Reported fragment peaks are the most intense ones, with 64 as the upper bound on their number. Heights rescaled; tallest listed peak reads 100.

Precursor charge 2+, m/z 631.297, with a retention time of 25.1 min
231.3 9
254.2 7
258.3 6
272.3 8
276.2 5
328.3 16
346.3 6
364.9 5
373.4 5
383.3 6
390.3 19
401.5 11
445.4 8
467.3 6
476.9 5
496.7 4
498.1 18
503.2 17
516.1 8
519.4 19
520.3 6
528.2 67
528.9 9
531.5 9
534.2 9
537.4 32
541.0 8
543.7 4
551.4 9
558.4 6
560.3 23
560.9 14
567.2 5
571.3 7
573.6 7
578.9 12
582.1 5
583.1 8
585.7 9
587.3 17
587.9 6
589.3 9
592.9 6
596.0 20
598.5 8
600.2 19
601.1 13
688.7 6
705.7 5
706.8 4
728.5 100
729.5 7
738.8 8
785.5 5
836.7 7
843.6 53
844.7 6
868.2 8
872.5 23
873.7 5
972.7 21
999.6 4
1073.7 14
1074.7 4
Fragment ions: 258.3 y2-18 | 272.3 b3-18 | 276.2 y2 | 364.9 y6(2+) | 390.3 y3 | 534.2 b5 | 537.4 y9(2+) | 578.9 y10-18(2+) | 587.9 y10(2+) | 728.5 y6 | 729.5 y6+i | 843.6 y7 | 844.7 y7+i | 872.5 b8 | 873.7 b8+i | 972.7 y8 | 1073.7 y9 | 1074.7 y9+i
Interpretation: STTEDPQINEK (99%)
Modified residues: none; Organism: Drosophila melanogaster; Measured neutral mass: 1260.579 Da; Cleavage: one end was not made by the enzyme; Order taken from the database: P6-I8, E10-K11

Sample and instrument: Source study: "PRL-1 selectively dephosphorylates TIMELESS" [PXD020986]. Origin (species): Drosophila melanogaster. Experimental condition: strain: S2; material: cells, immunoprecipitated gel band. Proteins were proteolysed with trypsin. Instrument: LTQ Orbitrap Elite; fragmentation: CID. Fragment m/z values are accurate only to about 0.5.